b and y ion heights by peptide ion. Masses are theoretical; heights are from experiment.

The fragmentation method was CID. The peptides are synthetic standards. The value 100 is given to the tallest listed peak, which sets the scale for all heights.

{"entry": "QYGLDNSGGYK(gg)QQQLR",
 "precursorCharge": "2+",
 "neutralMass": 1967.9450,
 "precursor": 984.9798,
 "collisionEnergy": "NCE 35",
 "m_z": [288.203,349.151,416.262,462.235,544.320,577.262,596.315,639.831,672.379,691.305,696.853,754.366,777.353,778.337,810.908,835.358,839.419,841.382,892.380,897.924,914.517,920.950,1055.443,1077.580,1134.601,1191.623,1278.655,1297.581,1392.698,1425.639,1507.725,1553.698,1677.830,1794.841],
 "intensity": [6.00,1.00,23.00,2.00,47.00,6.00,3.00,5.00,79.98,3.00,100.00,26.00,1.00,2.00,13.00,1.00,42.99,2.00,2.00,5.00,52.98,20.00,4.00,18.01,28.00,46.00,30.00,8.00,38.99,4.00,8.00,3.00,3.00,4.00],
 "label": ["y2","b3","y3","b4","y4","b5","y9++","y10++","y5","b6","y11++","y12++","b13++","b7","y13++","b8","y14++","b14++","b9","b15++","y6","y15++","b10","y7","y8","y9","y10","b11","y11","b12","y12","b13","y14","b15"]}

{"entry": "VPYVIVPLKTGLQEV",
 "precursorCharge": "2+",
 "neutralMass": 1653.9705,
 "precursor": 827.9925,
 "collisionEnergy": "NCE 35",
 "m_z": [360.192,375.187,459.260,488.271,545.293,572.344,598.866,640.902,646.341,648.400,671.413,704.932,729.932,768.465,769.453,774.436,778.458,881.549,887.520,984.572,1009.644,1083.641,1110.692,1167.714,1196.725,1280.798,1295.793,1408.856,1458.857],
 "intensity": [14.00,1.00,10.00,3.00,2.00,37.99,1.00,1.00,3.00,2.00,48.00,5.00,2.00,3.00,16.00,7.00,8.00,4.00,2.00,100.00,3.00,31.01,2.00,2.00,20.00,6.00,5.00,4.00,2.00],
 "label": ["b3","y3","b4","y4","y5","b5","y11++","b12++","y6","y12++","b6","b13++","y13++","b7","b14++","y7","y14++","b8","y8","y9","b9","y10","b10","b11","y11","b12","y12","b13","y13"]}

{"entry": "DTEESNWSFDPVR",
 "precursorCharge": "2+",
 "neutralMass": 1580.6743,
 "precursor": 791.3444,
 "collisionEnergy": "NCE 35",
 "m_z": [346.124,360.687,371.240,453.727,475.167,486.267,554.265,562.199,618.786,633.336,676.242,683.307,720.367,733.831,862.321,906.447,949.353,1020.490,1096.422,1107.522,1211.449,1236.564,1308.501,1365.607,1407.570],
 "intensity": [4.00,2.00,52.98,2.00,10.00,54.00,3.00,9.00,4.00,33.01,16.00,24.00,100.00,7.00,47.00,38.99,13.00,23.00,24.00,35.01,36.01,15.00,2.00,4.00,8.00],
 "label": ["b3","y6++","y3","y7++","b4","y4","y9++","b5","y10++","y5","b6","y11++","y6","y12++","b7","y7","b8","y8","b9","y9","b10","y10","b11","y11","b12"]}